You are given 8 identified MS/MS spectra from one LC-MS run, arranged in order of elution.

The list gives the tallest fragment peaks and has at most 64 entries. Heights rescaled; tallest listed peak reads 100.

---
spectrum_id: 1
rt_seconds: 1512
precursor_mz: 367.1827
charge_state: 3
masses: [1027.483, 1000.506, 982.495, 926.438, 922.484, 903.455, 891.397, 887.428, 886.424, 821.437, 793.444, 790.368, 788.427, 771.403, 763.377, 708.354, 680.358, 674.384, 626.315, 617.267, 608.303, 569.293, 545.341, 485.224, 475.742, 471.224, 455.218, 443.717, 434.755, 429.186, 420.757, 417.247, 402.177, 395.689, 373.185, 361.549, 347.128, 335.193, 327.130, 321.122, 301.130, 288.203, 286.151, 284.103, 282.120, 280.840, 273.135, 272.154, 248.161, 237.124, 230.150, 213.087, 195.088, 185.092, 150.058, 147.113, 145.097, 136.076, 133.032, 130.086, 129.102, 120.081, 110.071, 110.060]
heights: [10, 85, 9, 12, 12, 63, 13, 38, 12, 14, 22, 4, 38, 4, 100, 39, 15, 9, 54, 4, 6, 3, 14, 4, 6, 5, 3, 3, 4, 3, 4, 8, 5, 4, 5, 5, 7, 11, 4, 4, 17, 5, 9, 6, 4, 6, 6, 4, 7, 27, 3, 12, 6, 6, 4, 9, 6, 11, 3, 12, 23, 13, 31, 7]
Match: REREHLEM
Probability correct: 90%
PTMs: none | Protein match: Kinectin (KTN1, Q86UP2) | Residues: 1204-1211 | Protein's organism: Homo sapiens | Order not shown by the fragments: R1-E2, R3-H5
Annotated peaks: Imm-H (110.071) | y1 (150.058) | b2 (286.151) | b7++ (475.742) | a5 (680.358) | b5 (708.354) | a6 (793.444) | b6 (821.437)
Looks chimeric with: ATYHGSFSTK (3+, m/z 366.85): y1 (147.113) | y2 (248.161) | y3 (335.193) | y5 (569.293) | b6 (617.267) | y6 (626.315) | y7 (763.377) | y8 (926.438) | y9 (1027.483)

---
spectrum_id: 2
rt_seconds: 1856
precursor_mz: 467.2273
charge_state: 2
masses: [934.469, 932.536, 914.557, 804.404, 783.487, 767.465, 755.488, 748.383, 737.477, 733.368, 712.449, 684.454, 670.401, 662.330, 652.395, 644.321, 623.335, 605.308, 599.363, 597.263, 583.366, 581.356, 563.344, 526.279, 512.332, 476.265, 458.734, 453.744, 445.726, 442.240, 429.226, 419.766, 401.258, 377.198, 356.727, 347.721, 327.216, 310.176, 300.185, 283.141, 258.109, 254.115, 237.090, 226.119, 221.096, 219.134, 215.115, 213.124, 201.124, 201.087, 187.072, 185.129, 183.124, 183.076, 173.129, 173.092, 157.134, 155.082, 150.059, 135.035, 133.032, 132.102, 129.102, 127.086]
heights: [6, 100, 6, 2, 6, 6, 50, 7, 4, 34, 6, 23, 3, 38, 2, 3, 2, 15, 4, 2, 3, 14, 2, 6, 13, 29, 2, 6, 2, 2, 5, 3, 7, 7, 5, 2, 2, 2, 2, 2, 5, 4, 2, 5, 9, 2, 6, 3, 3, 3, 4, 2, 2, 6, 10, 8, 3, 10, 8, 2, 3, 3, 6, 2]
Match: EAQVERAM
Probability correct: 95%
PTMs: none | Protein match: Kinesin-like protein KIF18B (KIF18B, Q86Y91) | Residues: 435-442 | Protein's organism: Homo sapiens | Order not shown by the fragments: V4-E5
Annotated peaks: y1 (150.059) | a2 (173.092) | b2-H2O (183.076) | b2 (201.087) | y2 (221.096) | y3 (377.198) | y5 (605.308) | y6 (733.368) | y7 (804.404)
Looks chimeric with: RAVGKSLAM (2+, m/z 466.77): b3 (327.216) | b5 (512.332) | b6 (599.363) | b7 (712.449) | b8 (783.487)

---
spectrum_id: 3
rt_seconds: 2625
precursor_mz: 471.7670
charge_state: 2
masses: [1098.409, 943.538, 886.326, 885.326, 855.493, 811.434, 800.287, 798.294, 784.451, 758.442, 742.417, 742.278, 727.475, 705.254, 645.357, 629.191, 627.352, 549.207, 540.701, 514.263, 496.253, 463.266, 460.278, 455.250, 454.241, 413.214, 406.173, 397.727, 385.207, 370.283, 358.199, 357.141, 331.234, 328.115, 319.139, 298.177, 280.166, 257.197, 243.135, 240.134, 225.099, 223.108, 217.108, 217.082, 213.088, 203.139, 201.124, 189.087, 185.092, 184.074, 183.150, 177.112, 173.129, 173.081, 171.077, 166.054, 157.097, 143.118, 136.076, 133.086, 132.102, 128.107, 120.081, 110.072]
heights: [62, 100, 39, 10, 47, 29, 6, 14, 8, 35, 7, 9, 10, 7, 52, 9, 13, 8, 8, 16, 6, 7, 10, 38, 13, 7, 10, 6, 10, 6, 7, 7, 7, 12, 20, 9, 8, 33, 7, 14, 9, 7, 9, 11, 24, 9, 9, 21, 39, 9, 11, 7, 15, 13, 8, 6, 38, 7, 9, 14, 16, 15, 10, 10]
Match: SPLGQEKAL
Probability correct: 99%
PTMs: none | Protein match: Cyclin-H (CCNH, P51946) | Residues: 132-140 | Protein's organism: Homo sapiens | Order not shown by the fragments: G4-Q5
Annotated peaks: y1 (132.102) | a2 (157.097) | b2 (185.092) | y2 (203.139) | b3-H2O (280.166) | b3 (298.177) | y3 (331.234) | y4 (460.278) | y6-H2O (627.352) | y6 (645.357) | y7 (758.442) | b8 (811.434) | y8 (855.493)

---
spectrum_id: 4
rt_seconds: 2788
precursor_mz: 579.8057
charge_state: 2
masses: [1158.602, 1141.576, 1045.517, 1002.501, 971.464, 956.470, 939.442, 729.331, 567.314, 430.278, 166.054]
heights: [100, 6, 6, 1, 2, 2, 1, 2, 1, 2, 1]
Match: RQWEEARAL
Probability correct: 90%
PTMs: none | Protein match: E3 ubiquitin-protein ligase CBL-C (CBLC, Q9ULV8) | Residues: 10-18 | Protein's organism: Homo sapiens | Order not shown by the fragments: Q2-E5, A6-R7, A8-L9
Annotated peaks: y4 (430.278) | b5 (729.331) | b7-NH3 (939.442) | b7 (956.470) | y8 (1002.501) | p (1158.602)

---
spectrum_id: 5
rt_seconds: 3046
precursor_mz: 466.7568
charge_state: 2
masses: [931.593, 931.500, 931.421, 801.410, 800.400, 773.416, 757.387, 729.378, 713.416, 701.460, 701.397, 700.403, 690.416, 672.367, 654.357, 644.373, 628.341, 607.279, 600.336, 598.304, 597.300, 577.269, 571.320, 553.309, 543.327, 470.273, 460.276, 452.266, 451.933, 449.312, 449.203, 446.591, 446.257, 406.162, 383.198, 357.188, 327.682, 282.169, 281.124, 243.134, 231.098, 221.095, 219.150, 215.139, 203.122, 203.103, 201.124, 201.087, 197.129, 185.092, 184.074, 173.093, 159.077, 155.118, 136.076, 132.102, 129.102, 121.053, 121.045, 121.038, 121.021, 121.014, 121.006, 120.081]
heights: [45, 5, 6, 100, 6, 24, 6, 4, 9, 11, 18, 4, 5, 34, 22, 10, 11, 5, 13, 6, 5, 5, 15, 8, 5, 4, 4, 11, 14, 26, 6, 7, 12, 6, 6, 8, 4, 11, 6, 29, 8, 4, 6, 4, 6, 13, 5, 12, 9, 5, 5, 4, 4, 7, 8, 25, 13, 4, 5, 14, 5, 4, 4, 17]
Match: AERLTTEL
Probability correct: 99%
PTMs: none | Protein match: Interferon-induced GTP-binding protein Mx2 (MX2, P20592) | Residues: 371-378 | Protein's organism: Homo sapiens | Order not shown by the fragments: A1-E2
Annotated peaks: y1 (132.102) | a2 (173.093) | b2 (201.087) | y2-H2O (243.134) | b6-H2O++ (327.682) | b3 (357.188) | b4-H2O (452.266) | b4 (470.273) | a5 (543.327) | b5-H2O (553.309) | b5 (571.320) | a6 (644.373) | b6-H2O (654.357) | b6 (672.367) | a7 (773.416) | b7 (801.410)

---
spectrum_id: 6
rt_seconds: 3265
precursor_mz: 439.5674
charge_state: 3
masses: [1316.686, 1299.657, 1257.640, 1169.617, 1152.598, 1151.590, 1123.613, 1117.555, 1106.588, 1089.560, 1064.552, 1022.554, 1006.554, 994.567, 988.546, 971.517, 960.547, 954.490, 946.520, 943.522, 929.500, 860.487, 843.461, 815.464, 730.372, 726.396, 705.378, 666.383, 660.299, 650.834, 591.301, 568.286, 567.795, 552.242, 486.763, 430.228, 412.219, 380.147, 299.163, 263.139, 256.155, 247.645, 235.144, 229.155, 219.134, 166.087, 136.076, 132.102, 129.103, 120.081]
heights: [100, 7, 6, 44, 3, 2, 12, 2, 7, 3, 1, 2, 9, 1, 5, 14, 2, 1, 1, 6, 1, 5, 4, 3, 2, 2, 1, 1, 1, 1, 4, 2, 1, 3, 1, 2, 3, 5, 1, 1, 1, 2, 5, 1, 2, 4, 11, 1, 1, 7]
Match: RYRDRLQYF
Probability correct: 99%
PTMs: none | Protein match: Ras GTPase-activating-like protein IQGAP1 (IQGAP1, P46940) | Residues: 824-832 | Protein's organism: Homo sapiens | Order not shown by the fragments: R1-D4, R5-L6
Annotated peaks: Imm-F (120.081) | Imm-Y (136.076) | y1 (166.087) | b8-NH3++ (567.795) | b4 (591.301) | y5 (726.396) | b5-NH3 (730.372) | b6-NH3 (843.461) | b6 (860.487) | a7 (960.547) | b7-NH3 (971.517) | b7 (988.546) | p (1316.686)

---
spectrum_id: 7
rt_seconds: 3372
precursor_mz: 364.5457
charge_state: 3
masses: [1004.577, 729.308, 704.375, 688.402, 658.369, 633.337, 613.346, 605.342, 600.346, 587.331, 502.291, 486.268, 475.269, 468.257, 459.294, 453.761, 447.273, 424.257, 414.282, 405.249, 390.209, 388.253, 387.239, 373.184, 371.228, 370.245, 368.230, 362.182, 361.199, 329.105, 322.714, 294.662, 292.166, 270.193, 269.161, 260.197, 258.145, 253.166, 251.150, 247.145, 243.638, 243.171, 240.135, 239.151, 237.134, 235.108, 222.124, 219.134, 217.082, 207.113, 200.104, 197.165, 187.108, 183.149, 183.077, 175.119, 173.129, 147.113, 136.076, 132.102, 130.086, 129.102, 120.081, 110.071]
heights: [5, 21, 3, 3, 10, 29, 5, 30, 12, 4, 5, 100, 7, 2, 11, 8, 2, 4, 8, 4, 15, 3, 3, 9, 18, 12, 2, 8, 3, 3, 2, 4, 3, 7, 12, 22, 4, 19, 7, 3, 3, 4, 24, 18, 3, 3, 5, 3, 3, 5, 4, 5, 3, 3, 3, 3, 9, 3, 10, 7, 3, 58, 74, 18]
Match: LRTDFAQKL
Probability correct: 99%
PTMs: none | Protein match: F-actin-uncapping protein LRRC16A (CARMIL1, Q5VZK9) | Residues: 258-266 | Protein's organism: Homo sapiens | Order not shown by the fragments: L1-R2
Annotated peaks: Imm-F (120.081) | y1 (132.102) | internal AQ (200.104) | internal TD (217.082) | y2-NH3 (243.171) | b4++ (243.638) | b2-NH3 (253.166) | y2 (260.197) | b2 (270.193) | y6++ (361.199) | y3-H2O (370.245) | y3-NH3 (371.228) | internal RTD (373.184) | y3 (388.253) | y4 (459.294) | b4-H2O (468.257) | internal FAQK (475.269) | b4 (486.268) | a5 (605.342) | b5 (633.337) | b6 (704.375)

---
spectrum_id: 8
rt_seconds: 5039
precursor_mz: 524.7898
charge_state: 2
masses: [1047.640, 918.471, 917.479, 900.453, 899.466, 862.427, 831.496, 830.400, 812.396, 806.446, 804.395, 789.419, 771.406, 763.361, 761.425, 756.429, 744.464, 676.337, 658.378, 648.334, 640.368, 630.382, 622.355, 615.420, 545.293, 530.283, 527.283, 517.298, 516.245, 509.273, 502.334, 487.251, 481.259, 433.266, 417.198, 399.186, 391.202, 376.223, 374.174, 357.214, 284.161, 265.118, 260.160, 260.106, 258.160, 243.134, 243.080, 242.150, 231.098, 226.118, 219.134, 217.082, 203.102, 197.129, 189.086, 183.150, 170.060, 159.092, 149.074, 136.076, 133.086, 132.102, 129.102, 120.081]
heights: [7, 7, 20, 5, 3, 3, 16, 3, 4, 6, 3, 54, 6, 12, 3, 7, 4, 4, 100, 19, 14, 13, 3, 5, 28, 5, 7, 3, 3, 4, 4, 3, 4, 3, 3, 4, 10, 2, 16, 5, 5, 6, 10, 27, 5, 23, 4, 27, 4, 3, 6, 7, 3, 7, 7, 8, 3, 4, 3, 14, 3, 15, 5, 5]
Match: TSDILKMQL
Probability correct: 95%
PTMs: none | Protein match: Mitotic spindle assembly checkpoint protein MAD2B (MAD2L2, Q9UI95) | Residues: 193-201 | Protein's organism: Homo sapiens | Order not shown by the fragments: T1-S2, D3-I4
Annotated peaks: y1 (132.102) | b2 (189.086) | y2-H2O (242.150) | y2-NH3 (243.134) | internal MQ (260.106) | y2 (260.160) | y3-NH3 (374.174) | y3 (391.202) | b4-H2O (399.186) | b4 (417.198) | b5 (530.283) | a6 (630.382) | b6-H2O (640.368) | b6 (658.378) | a7 (761.425) | b7-H2O (771.406) | b7 (789.419) | b8-H2O (899.466) | b8-NH3 (900.453) | b8 (917.479)

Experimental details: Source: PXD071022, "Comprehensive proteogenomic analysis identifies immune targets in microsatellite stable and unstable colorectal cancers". The biological source of the sample is Homo sapiens. Proteolytic digestion was not part of the sample preparation. Note that the instrument was Orbitrap Ascend.